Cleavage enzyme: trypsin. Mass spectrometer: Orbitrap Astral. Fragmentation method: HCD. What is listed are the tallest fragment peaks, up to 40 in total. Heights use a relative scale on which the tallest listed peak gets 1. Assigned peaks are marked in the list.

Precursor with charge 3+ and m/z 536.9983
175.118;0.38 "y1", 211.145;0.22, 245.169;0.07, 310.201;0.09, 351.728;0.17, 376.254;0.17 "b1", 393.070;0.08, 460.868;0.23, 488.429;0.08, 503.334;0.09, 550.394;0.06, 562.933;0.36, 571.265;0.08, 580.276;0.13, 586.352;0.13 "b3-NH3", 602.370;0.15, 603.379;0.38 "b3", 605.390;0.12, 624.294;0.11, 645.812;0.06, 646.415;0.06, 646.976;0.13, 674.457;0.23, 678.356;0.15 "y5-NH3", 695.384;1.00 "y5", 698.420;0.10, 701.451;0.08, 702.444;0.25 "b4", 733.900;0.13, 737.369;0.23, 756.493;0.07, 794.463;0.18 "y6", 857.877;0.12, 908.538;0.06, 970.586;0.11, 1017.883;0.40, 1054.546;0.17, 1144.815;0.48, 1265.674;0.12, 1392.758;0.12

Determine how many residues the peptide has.
11 residues long.

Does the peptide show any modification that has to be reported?
Yes. Modification list: a TMTpro tag on the N-terminus.

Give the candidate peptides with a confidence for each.
[+304.2071]-ALNVLVPIFYR
Conf.: 99%

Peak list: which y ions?
y1, y5 and y6.

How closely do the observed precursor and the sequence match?
Against the calculated m/z of 536.9981, the error is +0.4 ppm.

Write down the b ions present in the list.
b1, b3 and b4.

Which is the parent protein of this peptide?
ATP-binding cassette sub-family B member 6 (ABCB6, Q9NP58), residues 277 to 287.